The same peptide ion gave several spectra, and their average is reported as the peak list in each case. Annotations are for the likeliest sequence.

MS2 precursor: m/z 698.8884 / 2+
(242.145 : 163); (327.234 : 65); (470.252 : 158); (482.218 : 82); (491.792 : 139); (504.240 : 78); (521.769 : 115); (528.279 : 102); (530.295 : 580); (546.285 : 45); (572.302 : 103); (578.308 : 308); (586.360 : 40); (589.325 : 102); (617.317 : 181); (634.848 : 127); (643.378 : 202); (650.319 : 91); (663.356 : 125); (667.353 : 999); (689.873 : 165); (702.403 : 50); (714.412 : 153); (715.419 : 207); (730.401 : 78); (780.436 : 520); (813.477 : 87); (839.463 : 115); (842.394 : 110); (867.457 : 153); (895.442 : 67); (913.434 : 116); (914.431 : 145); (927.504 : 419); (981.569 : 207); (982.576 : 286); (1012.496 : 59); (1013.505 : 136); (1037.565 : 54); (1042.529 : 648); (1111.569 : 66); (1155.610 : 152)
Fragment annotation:
y5 530.295
y6 +H 667.353
y7 +L 780.436
y8 +F 927.504
y9 +D 1042.529
y9²⁺ 521.769
y10 +I 1155.610
y10²⁺ 578.308
y11²⁺ +L 634.848
y12²⁺ +G 663.356
b3 +AGL 242.145
b5 +ID 470.252
b6 +F 617.317
b7 +L 730.401
b8 +H 867.457
b10 +GL 1037.565
y6-NH3 650.319
a6 589.325
a7 702.403
a8 839.463
p-H2O²⁺ 689.873
Best candidate: AGLIDFLHGLGQR [99%]
Modifications: none | Matched intensity: 68%

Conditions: The sample is from Zea mays. Fragmentation method: CID.